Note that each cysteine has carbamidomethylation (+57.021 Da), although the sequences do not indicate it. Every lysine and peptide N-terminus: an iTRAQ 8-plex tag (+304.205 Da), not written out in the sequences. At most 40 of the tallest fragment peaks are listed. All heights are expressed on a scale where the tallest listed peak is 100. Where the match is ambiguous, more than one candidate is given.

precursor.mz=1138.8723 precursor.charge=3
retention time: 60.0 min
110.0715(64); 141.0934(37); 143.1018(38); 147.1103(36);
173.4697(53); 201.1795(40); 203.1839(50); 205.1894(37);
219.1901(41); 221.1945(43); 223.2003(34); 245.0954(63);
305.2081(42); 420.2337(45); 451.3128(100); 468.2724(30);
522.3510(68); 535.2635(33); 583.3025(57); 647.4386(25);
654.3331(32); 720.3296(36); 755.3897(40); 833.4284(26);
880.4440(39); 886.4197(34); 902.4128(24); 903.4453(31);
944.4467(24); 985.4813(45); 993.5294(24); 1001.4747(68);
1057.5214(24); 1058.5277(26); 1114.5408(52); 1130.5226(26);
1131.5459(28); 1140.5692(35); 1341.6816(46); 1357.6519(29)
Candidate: YDATM[Oxidation]VEINPMVEDSDGAVLCM[Oxidation]DAK - 95%; else YDATMVEINPM[Oxidation]VEDSDGAVLCM[Oxidation]DAK - 5%
Elemental formula: C129[13C]14H232N34[15N]2O51S4 | Calculated mass: 3413.5960 Da | Precursor error: -0.3 ppm | Source protein: Succinate--CoA ligase [ADP-forming] subunit beta, mitochondrial (SUCLA2, O97580) | Location: 212-236 | Neutral mass: 3413.595 Da | Order not fixed by the main ion series: I8-N9, P10-V19, C21-D23
Annotation (best match): tag ion (305.2081); y1 (451.3128); b1 (468.2724); y2 (522.3510); b2 (583.3025); b3 (654.3331); b4 (755.3897); y5-CH4SO (880.4440); b5 (902.4128); y5 (944.4467); y6-CH4SO (993.5294); b6 (1001.4747); y6 (1057.5214); y6 isotope (1058.5277); b7 (1130.5226); b9 (1357.6519)

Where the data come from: The sample comes from Sus scrofa domesticus. Sample details: run type: fraction series; strain: Duroc x Landrace x Large White crossbred; material: longissimus dorsi skeletal muscle; multiplexed diets: control (1.31% lysine), lysine deficiency (0.83% lysine), lysine rescue, pooled reference; fraction: 8. The protease here was trypsin. Instrument: Orbitrap Fusion (fragmentation by HCD).